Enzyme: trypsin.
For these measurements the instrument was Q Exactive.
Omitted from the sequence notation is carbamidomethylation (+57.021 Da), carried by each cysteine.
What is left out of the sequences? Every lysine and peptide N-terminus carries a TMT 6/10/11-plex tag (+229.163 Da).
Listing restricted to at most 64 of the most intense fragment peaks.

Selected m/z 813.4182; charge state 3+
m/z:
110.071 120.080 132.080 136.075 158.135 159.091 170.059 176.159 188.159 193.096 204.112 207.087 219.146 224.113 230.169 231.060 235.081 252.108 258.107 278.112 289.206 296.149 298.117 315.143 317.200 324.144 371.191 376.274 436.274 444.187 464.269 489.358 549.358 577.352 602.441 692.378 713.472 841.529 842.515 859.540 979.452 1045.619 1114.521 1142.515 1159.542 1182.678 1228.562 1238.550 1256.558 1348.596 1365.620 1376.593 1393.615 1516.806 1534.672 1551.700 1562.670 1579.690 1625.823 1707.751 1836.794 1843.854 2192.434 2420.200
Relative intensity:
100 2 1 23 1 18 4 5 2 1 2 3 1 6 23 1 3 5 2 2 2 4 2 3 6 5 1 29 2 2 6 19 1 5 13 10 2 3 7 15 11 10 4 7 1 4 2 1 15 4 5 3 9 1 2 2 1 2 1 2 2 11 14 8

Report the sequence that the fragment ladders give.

Since the precursor at m/z 813.4182 has charge 3+, its neutral mass is 2437.233 Da.

y ions read from the C-terminal end; the starting point is water plus a proton (19.018):
y1 376.274: +357.256 = K(+229.16)
y2 489.358: +113.084 = L/I
y3 602.441: +113.083 = L/I
y5 859.540: +257.099 = a gap (could be A + W, or C(+57.02) + P, or E + Q, in either order)
y6 1045.619: +186.079 = W
y7 1182.678: +137.059 = H
y(n) 1516.806: +334.128 = an unassigned stretch
Spacing between the final y ion and MH+: 921.43 = an unassigned stretch

Stepping through the b ions from the N-terminus, beginning from a proton (1.007):
b1 317.200: +316.193 = S with the terminal +229.16
b2 464.269: +147.069 = F
b3 577.352: +113.083 = L/I
b4 692.378: +115.026 = D
b(n) 979.452: +287.074 = an unassigned stretch
b(n) 1142.515: +163.063 = Y
b(n) 1256.558: +114.043 = N
b(n) 1393.615: +137.057 = H
b(n) 1579.690: +186.075 = W
b(n) 1707.751: +128.061 = Q
b(n) 1836.794: +129.043 = E
From the final b ion to the full peptide (MH+, water subtracted): 583.44 = an unassigned stretch

The complement of y 1516.806 lies 230.06 from b 692.378: a gap consistent with D + D
The complement of y 1516.806 lies 57.01 from b 979.452: G

So far the sequence reads SFLD(230.06 Da)GYNHWQELLK, with masses in place of the unread parts. L = Leu or Ile.

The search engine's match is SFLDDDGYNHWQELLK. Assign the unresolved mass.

230.06 = DD (calculated 230.054)
Whole peptide: calculated 2437.232 Da, measured 2437.233.

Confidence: 99%
Labelled peaks: 110.071: immonium H, 120.080: immonium F, 136.075: immonium Y, 159.091: immonium W, 224.113: NH-CO internal, 230.169: tag ion, 231.060: DD internal, 252.108: NH internal, 258.107: QE internal, 278.112: YN internal, 289.206: a(1), 296.149: HW-CO internal, 315.143: WQ internal, 317.200: b(1), 324.144: HW internal, 371.191: QEL internal, 376.274: y(1), 436.274: a(2), 444.187: WQE internal, 464.269: b(2), 489.358: y(2), 549.358: a(3), 577.352: b(3), 602.441: y(3), 692.378: b(4), 713.472: y(4)-H2O, 841.529: y(5)-H2O, 842.515: y(5)-NH3, 859.540: y(5), 979.452: b(7), 1045.619: y(6), 1114.521: a(8), 1142.515: b(8), 1182.678: y(7), 1228.562: a(9), 1238.550: b(9)-H2O, 1256.558: b(9), 1365.620: a(10), 1376.593: b(10)-NH3, 1393.615: b(10), 1516.806: y(10), 1551.700: a(11), 1562.670: b(11)-NH3, 1579.690: b(11), 1707.751: b(12), 1836.794: b(13)